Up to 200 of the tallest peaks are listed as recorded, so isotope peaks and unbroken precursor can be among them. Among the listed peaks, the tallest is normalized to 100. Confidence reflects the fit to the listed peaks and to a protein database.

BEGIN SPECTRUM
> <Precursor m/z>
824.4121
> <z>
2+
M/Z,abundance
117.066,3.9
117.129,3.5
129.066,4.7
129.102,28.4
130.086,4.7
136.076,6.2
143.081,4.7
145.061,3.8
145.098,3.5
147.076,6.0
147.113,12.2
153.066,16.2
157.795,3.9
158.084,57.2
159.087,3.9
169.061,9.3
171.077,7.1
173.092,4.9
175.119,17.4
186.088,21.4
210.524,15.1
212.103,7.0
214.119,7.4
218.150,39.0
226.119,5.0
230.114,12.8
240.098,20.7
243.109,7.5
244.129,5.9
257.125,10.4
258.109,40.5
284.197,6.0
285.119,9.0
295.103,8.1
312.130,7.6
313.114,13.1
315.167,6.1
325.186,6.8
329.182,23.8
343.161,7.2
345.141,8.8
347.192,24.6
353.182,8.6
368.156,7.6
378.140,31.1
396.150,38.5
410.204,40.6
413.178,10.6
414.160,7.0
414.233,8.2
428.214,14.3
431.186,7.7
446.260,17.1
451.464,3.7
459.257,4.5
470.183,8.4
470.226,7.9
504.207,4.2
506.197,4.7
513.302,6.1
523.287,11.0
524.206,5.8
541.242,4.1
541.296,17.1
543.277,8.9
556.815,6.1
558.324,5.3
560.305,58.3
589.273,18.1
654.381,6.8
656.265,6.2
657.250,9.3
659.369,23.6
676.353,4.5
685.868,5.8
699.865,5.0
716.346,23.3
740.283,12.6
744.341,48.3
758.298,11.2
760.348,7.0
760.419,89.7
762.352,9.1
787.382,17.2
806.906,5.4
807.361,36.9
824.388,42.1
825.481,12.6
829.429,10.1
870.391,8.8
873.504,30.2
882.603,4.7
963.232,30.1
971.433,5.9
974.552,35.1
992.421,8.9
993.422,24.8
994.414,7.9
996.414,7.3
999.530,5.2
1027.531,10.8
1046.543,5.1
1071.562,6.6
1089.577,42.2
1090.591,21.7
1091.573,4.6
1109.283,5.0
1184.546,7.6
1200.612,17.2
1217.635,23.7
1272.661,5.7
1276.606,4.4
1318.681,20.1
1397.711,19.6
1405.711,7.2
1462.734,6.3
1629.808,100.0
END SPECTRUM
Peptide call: QGGSTQDTITVNVEAK
How sure: 99%
Mods: none | Monoisotopic mass: 1646.8111 Da | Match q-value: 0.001 | Protein match: Uncharacterized protein (NVIE_016740, A0A060HS03) | Species: Nitrososphaera viennensis | Specificity: one end was not made by the enzyme | Stretches of unproven order: Q1-G2
Peak annotations:
129.102,y1-18
130.086,y1-17
147.113,y1
169.061,b2-17
186.088,b2
218.150,y2
243.109,b3
312.130,b4-18
313.114,b4-17
315.167,internal TVN
329.182,y3-18
343.161,internal NVE
345.141,internal TQD
347.192,y3
413.178,b5-18
414.160,b5-17
414.233,internal TVNV
431.186,b5
446.260,y4
543.277,y5-17
560.305,y5
656.265,b7-18
657.250,b7-17
659.369,y6
758.298,b8-17
760.419,y7
870.391,b9-18
873.504,y8
971.433,b10-18
974.552,y9
1071.562,y10-18
1089.577,y10
1184.546,b12-18
1200.612,y11-17
1217.635,y11
1318.681,y12
1405.711,y13
1462.734,y14

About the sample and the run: Biological source: Nitrososphaera viennensis EN76. Conditions of this sample: strain: EN76; material: membrane fraction; medium: freshwater medium with ammonium chloride and pyruvate; setting: continuous bioreactor culture; extract: n-dodecyl-beta-D-maltoside solubilised membrane proteins, gel bands. Enzyme used for proteolysis: trypsin. Spectra from Q Exactive HF. Multiply charged fragments may be listed at their singly charged m/z, since the data were charge-deconvoluted.